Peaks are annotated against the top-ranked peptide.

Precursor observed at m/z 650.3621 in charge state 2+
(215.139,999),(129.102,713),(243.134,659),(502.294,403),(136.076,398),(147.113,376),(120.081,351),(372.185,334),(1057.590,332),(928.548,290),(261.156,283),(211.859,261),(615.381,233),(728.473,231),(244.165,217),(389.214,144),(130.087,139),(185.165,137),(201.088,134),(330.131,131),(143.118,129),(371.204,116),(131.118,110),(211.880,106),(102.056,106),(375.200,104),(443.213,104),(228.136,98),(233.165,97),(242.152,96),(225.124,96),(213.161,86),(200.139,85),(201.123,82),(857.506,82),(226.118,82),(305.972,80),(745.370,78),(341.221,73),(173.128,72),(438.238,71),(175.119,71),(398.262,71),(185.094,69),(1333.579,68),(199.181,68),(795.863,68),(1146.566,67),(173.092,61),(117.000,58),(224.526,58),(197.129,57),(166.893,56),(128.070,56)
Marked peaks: 147.113 is y1 +K, 261.156 is y2 +N, 389.214 is y3 +Q, 502.294 is y4 +L, 615.381 is y5 +L, 728.473 is y6 +I, 857.506 is y7 +E, 928.548 is y8 +A, 1057.590 is y9 +E, 243.134 is b2 +LE, 443.213 is b4 +EA, 129.102 is y1-H2O, 130.087 is y1-NH3, 371.204 is y3-H2O, 372.185 is y3-NH3, 225.124 is b2-H2O, 215.139 is a2, 173.092 is internal-EA-CO, 201.088 is internal-EA, 242.152 is internal-LQ, 330.131 is internal-EEA, 102.056 is Imm-E
Best hit: LEEAEILLQNK - 0.99
Formula: C57H98N14O20
Share of listed intensity explained: 64%
Bonds covered: 9 of 10
Neutral mass: 1298.710 Da

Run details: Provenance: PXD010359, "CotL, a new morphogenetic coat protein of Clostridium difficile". Sample from Clostridioides difficile 630. Recorded for this sample: strain: 630; material: spores; extract: total spore proteins, urea 8 M. Digested with trypsin. The peptide ions were fragmented by HCD; the mass spectrometer was Q Exactive HF.